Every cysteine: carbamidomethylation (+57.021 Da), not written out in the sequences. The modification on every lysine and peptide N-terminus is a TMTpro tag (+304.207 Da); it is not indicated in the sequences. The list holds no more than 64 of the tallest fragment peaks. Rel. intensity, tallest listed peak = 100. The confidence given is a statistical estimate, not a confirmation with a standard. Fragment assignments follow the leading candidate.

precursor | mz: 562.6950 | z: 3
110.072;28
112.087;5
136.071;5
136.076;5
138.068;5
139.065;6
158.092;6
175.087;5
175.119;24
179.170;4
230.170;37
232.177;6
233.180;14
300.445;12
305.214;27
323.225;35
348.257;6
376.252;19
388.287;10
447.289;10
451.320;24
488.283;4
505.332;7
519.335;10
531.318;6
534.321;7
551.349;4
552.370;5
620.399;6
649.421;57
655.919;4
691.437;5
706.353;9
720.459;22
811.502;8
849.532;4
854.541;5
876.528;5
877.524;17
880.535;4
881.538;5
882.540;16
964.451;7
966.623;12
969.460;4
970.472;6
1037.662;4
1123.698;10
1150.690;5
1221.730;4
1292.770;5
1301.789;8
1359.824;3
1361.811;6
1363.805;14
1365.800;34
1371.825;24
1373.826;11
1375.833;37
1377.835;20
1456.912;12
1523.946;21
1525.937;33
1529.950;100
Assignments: [(451.320, "y1"), (552.370, "y2"), (649.421, "y3"), (720.459, "y4"), (620.399, "y6++"), (655.919, "y7++"), (376.252, "b1"), (447.289, "b2"), (534.321, "b3"), (966.623, "b4"), (1037.662, "b5"), (519.335, "b5++"), (348.257, "a1"), (305.214, "cleaved tag")]
Proposed sequence: AASKAPTK
Probability correct: 99%
Theoretical neutral mass: 1685.0657 Da
Precursor error: -1.5 ppm
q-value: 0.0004
Source protein: Histone H1.0 (H1-0, P07305)
Location: 129-136
Neutral mass: 1685.063 Da
Residues the ladder does not order: none

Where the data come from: The sample originates from Homo sapiens. The protein sample was treated with trypsin for digestion. These spectra were measured on Q Exactive HF-X. Charge deconvolution was applied to those fragments whose charge was readable.